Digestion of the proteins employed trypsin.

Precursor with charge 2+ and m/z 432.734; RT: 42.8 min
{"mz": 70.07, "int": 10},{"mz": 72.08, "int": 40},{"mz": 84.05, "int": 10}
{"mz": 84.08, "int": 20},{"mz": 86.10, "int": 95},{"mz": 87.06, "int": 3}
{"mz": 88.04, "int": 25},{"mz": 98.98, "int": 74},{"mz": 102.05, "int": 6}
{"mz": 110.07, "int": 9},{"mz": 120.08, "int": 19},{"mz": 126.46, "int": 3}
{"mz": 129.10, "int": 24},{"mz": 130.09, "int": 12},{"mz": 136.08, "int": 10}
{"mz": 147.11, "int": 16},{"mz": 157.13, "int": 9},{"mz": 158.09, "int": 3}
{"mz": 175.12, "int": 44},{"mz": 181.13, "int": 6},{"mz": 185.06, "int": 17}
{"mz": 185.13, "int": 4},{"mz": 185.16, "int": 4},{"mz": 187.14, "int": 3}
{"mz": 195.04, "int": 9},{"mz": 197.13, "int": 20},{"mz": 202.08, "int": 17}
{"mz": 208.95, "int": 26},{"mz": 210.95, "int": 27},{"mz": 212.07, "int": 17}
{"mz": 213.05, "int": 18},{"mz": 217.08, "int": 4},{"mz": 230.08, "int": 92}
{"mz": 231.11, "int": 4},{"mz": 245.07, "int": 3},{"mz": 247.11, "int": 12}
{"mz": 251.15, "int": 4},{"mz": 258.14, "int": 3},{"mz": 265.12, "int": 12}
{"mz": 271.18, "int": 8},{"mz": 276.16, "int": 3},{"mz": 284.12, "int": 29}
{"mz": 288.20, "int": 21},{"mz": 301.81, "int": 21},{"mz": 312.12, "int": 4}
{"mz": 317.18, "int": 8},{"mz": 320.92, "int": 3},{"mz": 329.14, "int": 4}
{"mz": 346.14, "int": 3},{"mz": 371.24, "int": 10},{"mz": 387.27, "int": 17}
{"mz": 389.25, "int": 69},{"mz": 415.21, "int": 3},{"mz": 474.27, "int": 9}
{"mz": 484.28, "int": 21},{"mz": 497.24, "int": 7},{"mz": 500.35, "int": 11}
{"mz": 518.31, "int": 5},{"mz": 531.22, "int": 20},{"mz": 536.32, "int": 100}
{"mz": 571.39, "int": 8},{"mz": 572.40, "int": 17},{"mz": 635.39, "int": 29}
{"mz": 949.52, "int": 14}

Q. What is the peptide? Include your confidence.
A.
- DNVFTLR (99%)

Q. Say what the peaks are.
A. 72.08: Imm-V | 86.10: Imm-L/I | 87.06: Imm-N | 88.04: a1 | 120.08: Imm-F | 158.09: y1-NH3 | 175.12: y1 | 202.08: a2 | 212.07: b2-H2O | 213.05: b2-NH3 | 230.08: b2 | 271.18: y2-NH3 | 288.20: y2 | 312.12: b3-NH3 | 329.14: b3 | 371.24: y3-H2O | 389.25: y3 | 518.31: y4-H2O | 536.32: y4 | 635.39: y5